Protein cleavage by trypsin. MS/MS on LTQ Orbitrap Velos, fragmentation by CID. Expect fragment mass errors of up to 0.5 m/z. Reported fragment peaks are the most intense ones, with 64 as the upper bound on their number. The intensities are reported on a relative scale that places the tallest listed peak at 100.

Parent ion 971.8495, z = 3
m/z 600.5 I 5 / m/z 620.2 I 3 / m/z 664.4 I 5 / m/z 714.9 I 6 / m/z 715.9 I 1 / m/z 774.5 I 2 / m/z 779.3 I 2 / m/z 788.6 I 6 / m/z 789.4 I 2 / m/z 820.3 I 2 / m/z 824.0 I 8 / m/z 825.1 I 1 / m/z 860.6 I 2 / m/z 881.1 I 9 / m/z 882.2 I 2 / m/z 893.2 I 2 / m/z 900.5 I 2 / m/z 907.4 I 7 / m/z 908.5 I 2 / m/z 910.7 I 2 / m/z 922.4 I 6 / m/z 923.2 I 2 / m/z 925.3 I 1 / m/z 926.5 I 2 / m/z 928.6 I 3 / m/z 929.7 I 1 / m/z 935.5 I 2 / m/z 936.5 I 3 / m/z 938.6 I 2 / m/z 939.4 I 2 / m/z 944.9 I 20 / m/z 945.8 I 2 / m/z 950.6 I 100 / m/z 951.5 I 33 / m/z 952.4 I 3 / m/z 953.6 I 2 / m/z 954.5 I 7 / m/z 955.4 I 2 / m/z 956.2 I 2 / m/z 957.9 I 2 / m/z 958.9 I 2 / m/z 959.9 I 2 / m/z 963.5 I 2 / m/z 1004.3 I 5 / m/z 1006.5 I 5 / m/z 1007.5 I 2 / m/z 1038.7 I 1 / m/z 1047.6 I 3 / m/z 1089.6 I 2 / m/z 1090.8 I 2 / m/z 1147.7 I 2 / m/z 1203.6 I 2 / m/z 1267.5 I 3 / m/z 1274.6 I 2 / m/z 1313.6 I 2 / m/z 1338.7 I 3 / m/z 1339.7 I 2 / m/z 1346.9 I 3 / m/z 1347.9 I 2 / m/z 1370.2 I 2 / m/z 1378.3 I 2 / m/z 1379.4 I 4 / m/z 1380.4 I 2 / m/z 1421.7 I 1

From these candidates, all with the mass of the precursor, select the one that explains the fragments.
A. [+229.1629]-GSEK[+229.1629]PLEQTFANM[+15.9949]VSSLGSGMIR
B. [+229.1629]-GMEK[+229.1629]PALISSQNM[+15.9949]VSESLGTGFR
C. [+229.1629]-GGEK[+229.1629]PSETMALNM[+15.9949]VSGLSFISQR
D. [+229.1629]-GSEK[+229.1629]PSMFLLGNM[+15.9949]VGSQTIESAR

A, i.e. [+229.1629]-GSEK[+229.1629]PLEQTFANM[+15.9949]VSSLGSGMIR. Ion types: b and y; matched: 22 for A, 4 for B, 5 for C and 6 for D.

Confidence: confident
Fragment annotation:
ion	m/z
y6	620.2
b8++	664.4
b9++	714.9
b10++	788.6
y8	820.3
b11++	824.0
b12++	881.1
y9	907.4
y9 13C	908.5
y17++	922.4
b13++	954.5
b14++	1004.3
y10	1006.5
y10 13C	1007.5
b15++	1047.6
b17++	1147.7
y12	1267.5
y13	1338.7
y13 13C	1339.7
b22++	1370.2